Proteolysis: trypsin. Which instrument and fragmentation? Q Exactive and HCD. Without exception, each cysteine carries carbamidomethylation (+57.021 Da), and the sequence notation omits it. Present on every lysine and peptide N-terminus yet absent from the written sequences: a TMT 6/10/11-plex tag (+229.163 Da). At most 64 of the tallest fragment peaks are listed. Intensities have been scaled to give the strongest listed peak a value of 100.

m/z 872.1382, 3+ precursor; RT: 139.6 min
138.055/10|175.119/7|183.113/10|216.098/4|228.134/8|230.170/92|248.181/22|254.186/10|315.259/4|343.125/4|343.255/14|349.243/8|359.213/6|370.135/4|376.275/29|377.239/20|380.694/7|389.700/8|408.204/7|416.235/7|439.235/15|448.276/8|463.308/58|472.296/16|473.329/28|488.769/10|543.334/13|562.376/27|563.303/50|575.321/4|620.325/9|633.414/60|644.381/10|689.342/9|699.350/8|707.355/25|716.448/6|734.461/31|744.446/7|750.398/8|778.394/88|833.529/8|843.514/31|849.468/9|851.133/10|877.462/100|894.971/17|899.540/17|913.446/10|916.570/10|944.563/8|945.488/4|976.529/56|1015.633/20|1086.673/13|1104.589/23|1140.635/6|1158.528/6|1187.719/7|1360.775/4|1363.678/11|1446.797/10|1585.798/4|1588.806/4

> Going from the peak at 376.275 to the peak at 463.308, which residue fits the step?
The peaks are 87.033 apart, matching serine (S) with residue mass 87.032.

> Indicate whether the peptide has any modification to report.
Yes, the peptide has oxidation on M16.

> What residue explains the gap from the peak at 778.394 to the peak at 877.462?
The separation is 99.068, consistent with valine (V) at residue mass 99.068.

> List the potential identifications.
FADGSAVVQSGDTAVM[Oxidation]VTAVSK
Chance of being right: 0.90

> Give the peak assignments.
216.098 = int QS | 228.134 = int VQ | 230.170 = intact tag | 349.243 = a1 | 376.275 = y1 | 377.239 = b1 | 448.276 = b2 | 463.308 = y2 | 562.376 = y3 | 563.303 = b3 | 620.325 = b4 | 633.414 = y4 | 689.342 = b5-H2O | 707.355 = b5 | 716.448 = y5-H2O | 734.461 = y5 | 750.398 = a6 | 778.394 = b6 | 833.529 = y6 | 849.468 = a7 | 877.462 = b7 | 916.570 = y7-CH4SO | 976.529 = b8 | 1015.633 = y8-CH4SO | 1086.673 = y9-CH4SO | 1104.589 = b9 | 1187.719 = y10-CH4SO | 1363.678 = b12 | 1446.797 = y13-CH4SO

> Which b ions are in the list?
b1, b2, b3, b4, b5, b6, b7, b8, b9 and b12.

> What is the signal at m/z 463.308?
The peak at m/z 463.308 belongs to y2, i.e. the last 2 residues (SK), charge 1+.

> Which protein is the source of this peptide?
Polyribonucleotide nucleotidyltransferase 1, mitochondrial (PNPT1, Q8TCS8), residues 66 to 87.